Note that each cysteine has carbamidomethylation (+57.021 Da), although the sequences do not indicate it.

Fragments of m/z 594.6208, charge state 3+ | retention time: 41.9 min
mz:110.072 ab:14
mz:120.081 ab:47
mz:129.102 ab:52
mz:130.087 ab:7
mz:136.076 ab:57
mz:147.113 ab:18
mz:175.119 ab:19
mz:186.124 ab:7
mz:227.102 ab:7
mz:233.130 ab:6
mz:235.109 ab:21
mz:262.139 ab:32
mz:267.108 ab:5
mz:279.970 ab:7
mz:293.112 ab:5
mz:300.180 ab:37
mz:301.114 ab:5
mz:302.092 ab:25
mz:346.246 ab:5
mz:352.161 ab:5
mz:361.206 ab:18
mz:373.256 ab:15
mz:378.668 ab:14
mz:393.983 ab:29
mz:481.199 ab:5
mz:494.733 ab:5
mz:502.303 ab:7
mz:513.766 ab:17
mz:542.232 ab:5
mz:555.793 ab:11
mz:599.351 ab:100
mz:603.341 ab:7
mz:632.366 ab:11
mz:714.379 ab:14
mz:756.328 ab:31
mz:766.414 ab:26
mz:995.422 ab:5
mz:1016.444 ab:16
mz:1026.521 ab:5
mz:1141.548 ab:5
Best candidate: FQEHVDPYYQEAKK (confidence 0.99)
PTMs: none
Precursor mass error: -0.8 ppm
Intensity explained: 46%
Bonds covered: 7 of 13
Measured neutral mass: 1780.841 Da
Order taken from the database: F1-H4, P7-Y8, Q10-E11, A12-K13
Peak labels:
mz:110.072 ab:14 "imm. H"
mz:120.081 ab:47 "imm. F"
mz:129.102 ab:52 "y1-H2O+"
mz:130.087 ab:7 "y1-NH3+"
mz:136.076 ab:57 "imm. Y"
mz:147.113 ab:18 "y1+"
mz:175.119 ab:19 "none"
mz:186.124 ab:7 "none"
mz:227.102 ab:7 "none"
mz:233.130 ab:6 "none"
mz:235.109 ab:21 "none"
mz:262.139 ab:32 "none"
mz:267.108 ab:5 "none"
mz:279.970 ab:7 "none"
mz:293.112 ab:5 "none"
mz:300.180 ab:37 "none"
mz:301.114 ab:5 "none"
mz:302.092 ab:25 "none"
mz:346.246 ab:5 "y3+"
mz:352.161 ab:5 "int HVD"
mz:361.206 ab:18 "none"
mz:373.256 ab:15 "none"
mz:378.668 ab:14 "b6++"
mz:393.983 ab:29 "none"
mz:481.199 ab:5 "int EHVD"
mz:494.733 ab:5 "none"
mz:502.303 ab:7 "none"
mz:513.766 ab:17 "y8++"
mz:542.232 ab:5 "b4+"
mz:555.793 ab:11 "none"
mz:599.351 ab:100 "none"
mz:603.341 ab:7 "y5+"
mz:632.366 ab:11 "none"
mz:714.379 ab:14 "none"
mz:756.328 ab:31 "b6+"
mz:766.414 ab:26 "y6+"
mz:995.422 ab:5 "none"
mz:1016.444 ab:16 "b8+"
mz:1026.521 ab:5 "y8+"
mz:1141.548 ab:5 "y9+"

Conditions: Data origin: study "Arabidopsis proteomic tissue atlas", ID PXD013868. Sample from Arabidopsis thaliana. Experimental condition: strain: Columbia-0; genotype: wild type. Enzyme: trypsin. How were the spectra acquired? On Q Exactive HF, using HCD.